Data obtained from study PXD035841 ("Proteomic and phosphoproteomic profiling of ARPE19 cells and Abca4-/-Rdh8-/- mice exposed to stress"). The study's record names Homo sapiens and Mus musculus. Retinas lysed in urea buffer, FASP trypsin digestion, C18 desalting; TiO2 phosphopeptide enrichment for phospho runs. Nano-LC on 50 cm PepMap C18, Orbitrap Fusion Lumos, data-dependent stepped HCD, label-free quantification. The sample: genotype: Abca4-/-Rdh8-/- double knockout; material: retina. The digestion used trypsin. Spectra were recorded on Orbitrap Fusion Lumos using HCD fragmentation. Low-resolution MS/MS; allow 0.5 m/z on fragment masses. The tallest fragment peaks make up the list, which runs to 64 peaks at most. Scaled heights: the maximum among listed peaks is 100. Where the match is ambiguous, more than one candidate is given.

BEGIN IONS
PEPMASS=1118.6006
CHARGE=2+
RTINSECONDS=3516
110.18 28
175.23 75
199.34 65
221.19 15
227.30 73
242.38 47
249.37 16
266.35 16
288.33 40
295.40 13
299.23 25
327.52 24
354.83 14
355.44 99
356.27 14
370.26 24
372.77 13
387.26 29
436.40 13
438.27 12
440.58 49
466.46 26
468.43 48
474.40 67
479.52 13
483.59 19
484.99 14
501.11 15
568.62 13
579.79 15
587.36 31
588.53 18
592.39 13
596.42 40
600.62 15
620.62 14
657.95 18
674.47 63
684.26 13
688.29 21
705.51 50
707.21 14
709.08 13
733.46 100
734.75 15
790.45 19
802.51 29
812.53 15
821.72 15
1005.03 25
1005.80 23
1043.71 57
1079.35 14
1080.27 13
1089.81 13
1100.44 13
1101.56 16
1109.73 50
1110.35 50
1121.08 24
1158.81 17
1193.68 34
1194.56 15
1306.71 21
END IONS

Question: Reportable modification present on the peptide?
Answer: Yes, carbamidomethylation on C9.

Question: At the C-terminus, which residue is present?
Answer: That is arginine (R).

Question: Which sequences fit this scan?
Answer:
1. LIAGIQHGC[Carbamidomethyl]QDIGAQSLSVLR (confidence 0.99)

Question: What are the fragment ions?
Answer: y1 +R at 175.23, y2 +L at 288.33, y3 +V at 387.26, y4 +S at 474.40, y5 +L at 587.36, y6 +S at 674.47, y7 +Q at 802.51, y10 +IGA at 1043.71, y11 +D at 1158.81, b2 +LI at 227.30, b4 +AG at 355.44, b5 +I at 468.43, b6 +Q at 596.42, b7 +H at 733.46, b8 +G at 790.45, b11 +C[Carbamidomethyl]QD at 1193.68, b12 +I at 1306.71, y3-NH3 at 370.26, a2 at 199.34, a7 at 705.51, prec-H2O 2+ at 1109.73, imm(H) at 110.18, b4 isotope at 356.27, b11 isotope at 1194.56

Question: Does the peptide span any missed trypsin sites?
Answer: The peptide contains none.

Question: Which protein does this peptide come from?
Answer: Inosine-5'-monophosphate dehydrogenase 1 (Impdh1, P50096, Mus musculus), residues 460 to 480.